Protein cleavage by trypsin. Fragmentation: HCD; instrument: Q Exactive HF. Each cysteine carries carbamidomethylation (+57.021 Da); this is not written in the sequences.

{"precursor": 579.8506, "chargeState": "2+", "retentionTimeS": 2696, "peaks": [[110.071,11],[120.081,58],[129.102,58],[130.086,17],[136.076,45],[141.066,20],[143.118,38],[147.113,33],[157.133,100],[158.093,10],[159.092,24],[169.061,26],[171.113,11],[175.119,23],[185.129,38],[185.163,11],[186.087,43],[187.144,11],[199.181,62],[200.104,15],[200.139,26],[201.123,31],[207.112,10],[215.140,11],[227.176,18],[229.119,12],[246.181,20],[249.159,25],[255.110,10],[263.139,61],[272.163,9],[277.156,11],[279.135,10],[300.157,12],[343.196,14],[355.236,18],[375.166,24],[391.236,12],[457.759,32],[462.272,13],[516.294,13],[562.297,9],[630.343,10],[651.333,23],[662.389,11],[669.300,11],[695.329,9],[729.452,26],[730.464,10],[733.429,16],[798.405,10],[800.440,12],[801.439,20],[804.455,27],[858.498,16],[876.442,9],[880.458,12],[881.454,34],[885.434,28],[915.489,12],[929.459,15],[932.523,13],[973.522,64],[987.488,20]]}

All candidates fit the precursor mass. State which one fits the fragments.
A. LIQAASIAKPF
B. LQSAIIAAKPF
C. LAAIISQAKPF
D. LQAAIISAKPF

Candidate A: LIQAASIAKPF.

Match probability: 0.99
Fragment matches: immonium F (120.081); a2 (199.181); b2 (227.176); y2 (263.139); ASI internal (272.163); AASI internal (343.196); b3 (355.236); y3 (391.236); y9-H2O++ (457.759); y4 (462.272); y6 (662.389); y7 (733.429); y8 (804.455); y9-NH3 (915.489); y9 (932.523)